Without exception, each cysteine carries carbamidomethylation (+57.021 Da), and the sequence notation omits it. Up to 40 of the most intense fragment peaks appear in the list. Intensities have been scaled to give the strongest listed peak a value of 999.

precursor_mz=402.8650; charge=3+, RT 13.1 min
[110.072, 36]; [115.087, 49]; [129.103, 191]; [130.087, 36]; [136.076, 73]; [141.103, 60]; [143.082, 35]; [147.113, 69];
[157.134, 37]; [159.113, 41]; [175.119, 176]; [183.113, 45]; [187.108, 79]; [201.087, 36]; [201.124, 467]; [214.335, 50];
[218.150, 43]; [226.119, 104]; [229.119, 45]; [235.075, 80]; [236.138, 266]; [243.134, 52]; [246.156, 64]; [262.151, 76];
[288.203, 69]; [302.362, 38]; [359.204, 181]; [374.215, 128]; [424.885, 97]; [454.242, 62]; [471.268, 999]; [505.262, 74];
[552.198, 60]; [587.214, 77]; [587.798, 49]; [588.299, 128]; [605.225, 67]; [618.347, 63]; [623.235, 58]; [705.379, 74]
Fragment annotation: 175.119 is y1; 246.156 is y2; 374.215 is y3; 471.268 is y4; 236.138 is y4^2+; 235.075 is b2; 552.198 is b5; 623.235 is b6; 454.242 is y4-17; 605.225 is b6-18; 201.087 is int(EA); 226.119 is int(PQ)
ID: M(+15.99)SSTEAIPQAR, probability 99%
PTMs: oxidation on M1; Chemical formula: C48H83N15O19S; Monoisotopic mass: 1205.5710 Da; Precursor mass error: +1.8 ppm; Intensity explained: 47%; Bonds covered: 7 of 10; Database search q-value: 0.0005; Termini: one end was not made by the enzyme

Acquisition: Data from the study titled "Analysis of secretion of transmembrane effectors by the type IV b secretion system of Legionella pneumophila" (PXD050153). The material is from Legionella pneumophila. Protease for the digest: trypsin. These are HCD spectra acquired on Q Exactive.